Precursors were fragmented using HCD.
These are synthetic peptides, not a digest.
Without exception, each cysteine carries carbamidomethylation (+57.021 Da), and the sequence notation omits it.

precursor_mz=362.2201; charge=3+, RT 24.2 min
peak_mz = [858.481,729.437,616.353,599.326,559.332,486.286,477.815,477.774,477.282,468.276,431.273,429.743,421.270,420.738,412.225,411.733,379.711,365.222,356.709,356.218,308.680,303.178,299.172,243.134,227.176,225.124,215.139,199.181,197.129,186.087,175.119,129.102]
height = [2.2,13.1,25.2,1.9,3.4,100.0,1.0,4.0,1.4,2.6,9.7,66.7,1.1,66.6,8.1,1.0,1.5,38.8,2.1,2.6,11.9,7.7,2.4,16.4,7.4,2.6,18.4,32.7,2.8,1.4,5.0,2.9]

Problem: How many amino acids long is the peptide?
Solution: Its length is 9 residues.

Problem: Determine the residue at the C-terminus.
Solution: That is arginine (R).

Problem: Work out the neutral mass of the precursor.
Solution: The calculation (m/z − 1.00728) × 3 returns 1083.638 Da.

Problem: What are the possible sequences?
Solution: LLELGQKQR (prob. 99%)

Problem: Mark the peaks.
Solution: 175.12 y1; 186.09 internal GQ; 199.18 a2; 215.14 internal LE-CO; 225.12 internal LE-H2O; 227.18 b2; 243.13 internal LE; 299.17 internal LGQ; 303.18 y2; 308.68 y5²⁺; 356.22 b3; 356.71 y6-NH3²⁺; 365.22 y6²⁺; 420.74 y7-H2O²⁺; 429.74 y7²⁺; 431.27 y3; 477.28 y8-H2O²⁺; 477.77 y8-NH3²⁺; 486.29 y8²⁺; 559.33 y4; 599.33 y5-NH3; 616.35 y5; 729.44 y6; 858.48 y7

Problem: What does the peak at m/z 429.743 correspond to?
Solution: The annotation at m/z 429.743 is y7²⁺, which stands for the last 7 residues (ELGQKQR), charge 2+.

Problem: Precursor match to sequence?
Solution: -1.4 ppm, based on a calculated m/z of 362.2206.